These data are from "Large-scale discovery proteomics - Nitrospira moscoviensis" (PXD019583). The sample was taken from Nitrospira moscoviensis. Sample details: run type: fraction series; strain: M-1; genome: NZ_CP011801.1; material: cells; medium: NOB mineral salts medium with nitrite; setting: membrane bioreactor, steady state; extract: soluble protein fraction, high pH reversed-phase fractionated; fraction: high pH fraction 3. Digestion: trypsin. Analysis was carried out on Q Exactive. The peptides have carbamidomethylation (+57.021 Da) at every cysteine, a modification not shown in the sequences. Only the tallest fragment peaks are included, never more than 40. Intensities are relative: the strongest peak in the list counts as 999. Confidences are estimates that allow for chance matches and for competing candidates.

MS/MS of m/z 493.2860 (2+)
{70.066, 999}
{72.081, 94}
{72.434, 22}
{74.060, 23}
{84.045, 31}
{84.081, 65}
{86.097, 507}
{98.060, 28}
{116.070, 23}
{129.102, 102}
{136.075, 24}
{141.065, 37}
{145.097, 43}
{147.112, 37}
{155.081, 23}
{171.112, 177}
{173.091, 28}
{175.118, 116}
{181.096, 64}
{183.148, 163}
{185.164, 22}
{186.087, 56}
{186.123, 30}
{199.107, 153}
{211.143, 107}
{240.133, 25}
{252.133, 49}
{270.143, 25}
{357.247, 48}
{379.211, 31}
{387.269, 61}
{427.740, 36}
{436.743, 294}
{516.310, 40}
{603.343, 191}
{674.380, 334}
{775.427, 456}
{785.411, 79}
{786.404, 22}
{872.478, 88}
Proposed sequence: LPTASEVIR (99%)
Modifications: none
Molecular formula: C43H76N12O14
Theoretical neutral mass: 984.5604 Da
Explained intensity: 87%
Backbone bonds with an ion: 7 of 8
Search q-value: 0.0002
Neutral mass: 984.557 Da
Residues whose order the peaks leave open: V7-I8
Annotation: 70.066 -> imm(P), 72.081 -> imm(V), 74.060 -> imm(T), 84.045 -> imm(E-H2O), 86.097 -> imm(L/I), 145.097 -> int. TA-CO, 155.081 -> int. TA-H2O, 171.112 -> int. PT-CO, 173.091 -> int. TA, 175.118 -> y1, 181.096 -> int. PT-H2O, 183.148 -> a2, 199.107 -> int. PT, 211.143 -> b2, 252.133 -> int. PTA-H2O, 270.143 -> int. PTA, 379.211 -> y7-H2O++, 387.269 -> y3, 427.740 -> y8-H2O++, 436.743 -> y8++, 516.310 -> y4, 603.343 -> y5, 674.380 -> y6, 775.427 -> y7, 872.478 -> y8